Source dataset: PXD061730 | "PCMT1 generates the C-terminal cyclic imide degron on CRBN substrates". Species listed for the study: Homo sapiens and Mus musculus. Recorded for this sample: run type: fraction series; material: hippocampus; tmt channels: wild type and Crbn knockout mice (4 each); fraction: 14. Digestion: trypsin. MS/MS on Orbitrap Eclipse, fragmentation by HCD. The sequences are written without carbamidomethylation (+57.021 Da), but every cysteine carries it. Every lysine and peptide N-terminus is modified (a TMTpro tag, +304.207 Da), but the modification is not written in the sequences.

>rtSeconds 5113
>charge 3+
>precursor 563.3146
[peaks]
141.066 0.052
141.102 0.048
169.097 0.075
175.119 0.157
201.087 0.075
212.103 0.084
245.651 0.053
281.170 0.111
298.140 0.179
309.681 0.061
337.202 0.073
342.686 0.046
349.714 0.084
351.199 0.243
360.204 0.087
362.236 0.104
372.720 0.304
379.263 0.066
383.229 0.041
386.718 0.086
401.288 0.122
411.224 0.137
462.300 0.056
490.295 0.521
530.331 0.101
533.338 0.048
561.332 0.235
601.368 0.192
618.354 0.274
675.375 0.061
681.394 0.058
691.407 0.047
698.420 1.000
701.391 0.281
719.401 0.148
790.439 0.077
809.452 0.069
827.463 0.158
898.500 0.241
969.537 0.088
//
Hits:
- GQAGTAAEPAELIR (99%)
Calculated mass: 1686.9225 Da
Precursor error: -0.3 ppm
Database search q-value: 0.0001
Protein: Tetratricopeptide repeat protein 9A (Ttc9, Q3V038)
Taxon: Mus musculus
Measured neutral mass: 1686.922 Da
What each peak is: y1+ at 175.119 | y3+ at 401.288 | y4+ at 530.331 | y5+ at 601.368 | y6+ at 698.420 | y6++ at 349.714 | y7+ at 827.463 | y8+ at 898.500 | y9+ at 969.537 | b1+ at 362.236 | b2+ at 490.295 | b3+ at 561.332 | b4+ at 618.354 | b5+ at 719.401 | b6+ at 790.439 | y6-NH3+ at 681.394 | y7-H2O+ at 809.452 | b5-H2O+ at 701.391 | a2+ at 462.300 | a3+ at 533.338 | a5+ at 691.407 | int(PA-CO) at 141.102 | int(PA) at 169.097 | int(AE) at 201.087 | int(AEP) at 298.140 | int(PAEL) at 411.224